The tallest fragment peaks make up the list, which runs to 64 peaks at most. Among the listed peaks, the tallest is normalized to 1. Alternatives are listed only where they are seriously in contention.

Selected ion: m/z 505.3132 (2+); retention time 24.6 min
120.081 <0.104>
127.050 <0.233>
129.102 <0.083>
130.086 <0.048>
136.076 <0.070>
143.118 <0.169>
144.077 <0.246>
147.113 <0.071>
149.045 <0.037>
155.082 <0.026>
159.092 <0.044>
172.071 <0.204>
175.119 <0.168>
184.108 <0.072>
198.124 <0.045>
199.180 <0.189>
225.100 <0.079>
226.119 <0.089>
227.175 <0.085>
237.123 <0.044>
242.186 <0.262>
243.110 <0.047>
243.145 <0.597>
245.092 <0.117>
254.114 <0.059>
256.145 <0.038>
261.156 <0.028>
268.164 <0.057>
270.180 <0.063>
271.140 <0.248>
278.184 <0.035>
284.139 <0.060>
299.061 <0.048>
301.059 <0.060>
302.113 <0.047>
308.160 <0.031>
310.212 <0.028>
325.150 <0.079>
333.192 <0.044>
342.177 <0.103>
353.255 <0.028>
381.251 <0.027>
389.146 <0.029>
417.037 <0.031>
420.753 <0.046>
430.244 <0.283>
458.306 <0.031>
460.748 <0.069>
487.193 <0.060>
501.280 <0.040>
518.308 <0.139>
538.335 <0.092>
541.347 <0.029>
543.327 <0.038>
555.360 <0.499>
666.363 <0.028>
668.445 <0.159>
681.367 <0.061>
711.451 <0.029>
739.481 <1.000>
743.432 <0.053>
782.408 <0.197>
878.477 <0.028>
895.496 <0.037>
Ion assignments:
| m/z | ion |
|---|---|
| 175.12 | y_1 |
| 458.31 | y_4 |
| 555.36 | y_5 |
| 278.18 | y_5 2+ |
| 668.45 | y_6 |
| 739.48 | y_7 |
| 172.07 | b_1 |
| 271.14 | b_2 |
| 342.18 | b_3 |
| 538.34 | y_5-NH3 |
| 254.11 | b_2-NH3 |
| 325.15 | b_3-NH3 |
| 144.08 | a_1 |
| 243.15 | a_2 |
| 155.08 | internal PG |
| 199.18 | internal LI-CO |
| 227.18 | internal LI |
| 268.16 | internal LPG |
| 381.25 | internal VALP |
Peptide call: (cam)-NVALPGLIR
Chance of being right: 0.80
Next best: none in contention
Measured neutral mass: 1008.612 Da

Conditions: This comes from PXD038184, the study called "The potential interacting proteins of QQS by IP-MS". The sample comes from Arabidopsis thaliana. Sample conditions: material: anthers; time: flower stage 12-15; extract: immunoprecipitate. Proteolytic enzyme: trypsin. The peptide ions were fragmented by HCD; the mass spectrometer was LTQ.